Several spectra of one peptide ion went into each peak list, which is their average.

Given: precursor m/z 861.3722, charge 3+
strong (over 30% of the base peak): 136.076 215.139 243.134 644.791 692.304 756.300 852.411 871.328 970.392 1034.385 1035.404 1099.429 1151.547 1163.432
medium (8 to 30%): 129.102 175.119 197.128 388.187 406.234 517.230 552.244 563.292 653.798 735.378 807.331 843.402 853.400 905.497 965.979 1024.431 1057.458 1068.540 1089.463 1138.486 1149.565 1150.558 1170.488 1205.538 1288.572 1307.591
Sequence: ELYEVERDGNTIEYDGM[Oxidation]TM[Oxidation]ER
Reliability: 0.99
Alternative assignments: none
Mods: oxidation on M17 and oxidation on M19
Theoretical neutral mass: 2581.0948 Da
Intensity explained: 70%
Taxon: Escherichia coli
Order taken from the database: E1-L2, Y3-E4, V5-N10, G16-M17, T18-E20
Ions assigned: 136.076 = Y immonium; 175.119 = y1; 215.139 = a2; 243.134 = b2; 388.187 = b3-18; 517.230 = b4-18; 552.244 = y4; 644.791 = b11-18(2+); 653.798 = b11(2+); 692.304 = y6-64; 756.300 = y6; 807.331 = y7-64; 871.328 = y7; 970.392 = y8-64; 1024.431 = y17(2+); 1034.385 = y8; 1035.404 = y8 13C; 1057.458 = b18-18(2+); 1099.429 = y9-64; 1138.486 = y19-64(2+); 1163.432 = y9; 1170.488 = y19(2+); 1205.538 = b10; 1288.572 = b11-18

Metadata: The biological material was derived from Escherichia coli. Acquired with HCD fragmentation.